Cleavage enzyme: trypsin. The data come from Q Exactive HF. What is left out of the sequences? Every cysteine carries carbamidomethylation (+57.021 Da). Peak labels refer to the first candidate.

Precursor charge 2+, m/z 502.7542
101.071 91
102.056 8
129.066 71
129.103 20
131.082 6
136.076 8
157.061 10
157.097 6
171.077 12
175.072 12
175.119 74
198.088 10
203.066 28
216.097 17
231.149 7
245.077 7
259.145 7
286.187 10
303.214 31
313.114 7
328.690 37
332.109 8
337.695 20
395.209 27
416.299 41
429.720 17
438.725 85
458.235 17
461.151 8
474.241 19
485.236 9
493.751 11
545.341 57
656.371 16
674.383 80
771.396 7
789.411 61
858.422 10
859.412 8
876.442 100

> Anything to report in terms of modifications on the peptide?
No reportable modification.

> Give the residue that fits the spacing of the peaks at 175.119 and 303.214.
The peaks are 128.095 apart, matching lysine (K) with residue mass 128.095.

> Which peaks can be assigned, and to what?
- 175.119: y1
- 303.214: y2
- 416.299: y3
- 545.341: y4
- 674.383: y5
- 337.695: y5^2
- 789.411: y6
- 395.209: y6^2
- 876.442: y7
- 438.725: y7^2
- 474.241: y8^2
- 129.066: b2
- 216.097: b3
- 286.187: y2-17
- 656.371: y5-18
- 328.690: y5-18^2
- 771.396: y6-18
- 859.412: y7-17
- 429.720: y7-18^2
- 198.088: b3-18
- 313.114: b4-18
- 101.071: a2
- 493.751: precursor-18^2
- 175.072: int SD-28
- 203.066: int SD
- 245.077: int DE
- 332.109: int SDE
- 461.151: int SDEE
- 102.056: imm. E

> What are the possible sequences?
{"GASDEEIKR": 0.99}

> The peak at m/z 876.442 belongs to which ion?
The peak at m/z 876.442 comes from y7, that is, the last 7 residues (SDEEIKR), charge 1+.

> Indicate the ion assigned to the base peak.
m/z: 876.442 | Ion: y7 | Description: the last 7 residues (SDEEIKR), charge 1+

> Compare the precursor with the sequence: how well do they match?
Taking 502.7540 as the calculated m/z, the error equals +0.4 ppm.

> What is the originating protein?
DnaJ homolog subfamily B member 1 (DNAJB1, P25685), residues 14 to 22.